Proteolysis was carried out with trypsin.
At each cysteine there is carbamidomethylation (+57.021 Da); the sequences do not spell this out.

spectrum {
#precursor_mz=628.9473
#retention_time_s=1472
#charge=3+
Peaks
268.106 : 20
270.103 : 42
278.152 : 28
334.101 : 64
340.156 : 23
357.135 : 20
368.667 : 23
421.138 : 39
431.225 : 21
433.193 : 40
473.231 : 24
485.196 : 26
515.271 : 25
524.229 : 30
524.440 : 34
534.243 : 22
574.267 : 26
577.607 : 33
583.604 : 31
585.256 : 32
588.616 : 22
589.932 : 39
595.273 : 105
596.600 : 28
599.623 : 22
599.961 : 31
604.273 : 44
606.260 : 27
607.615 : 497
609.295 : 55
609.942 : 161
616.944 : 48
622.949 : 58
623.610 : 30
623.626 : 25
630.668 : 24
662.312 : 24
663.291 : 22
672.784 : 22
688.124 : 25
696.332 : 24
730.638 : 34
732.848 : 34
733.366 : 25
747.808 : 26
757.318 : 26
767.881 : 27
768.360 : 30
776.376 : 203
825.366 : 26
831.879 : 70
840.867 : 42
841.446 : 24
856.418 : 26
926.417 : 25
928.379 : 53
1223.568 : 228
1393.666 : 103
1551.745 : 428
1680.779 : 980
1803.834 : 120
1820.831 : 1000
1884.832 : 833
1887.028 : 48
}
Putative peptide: GM[Oxidation]ESAGIHETTYNSIMK
Match confidence: 99%
Other candidates: none close
Mods: oxidation on M2 | Molecular formula: C78H125N21O29S2 | Theoretical neutral mass: 1883.8393 Da | Matched intensity: 61% | Bonds covered: 10 of 16 | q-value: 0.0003 | Measured neutral mass: 1883.820 Da
Fragment assignments:
  1680.779 y15
  1884.832 prec
  607.615 prec-CH4SO+++
  1551.745 y14
  1223.568 y10
  776.376 y14++
  609.942 y16+++
  1393.666 y12
  831.879 y15-H2O++
  334.101 b3
  622.949 prec-H2O+++
  928.379 b9
  421.138 b4
  732.848 y13++
  278.152 y2
  485.196 b6-CH4SO
  747.808 b14++
  856.418 y7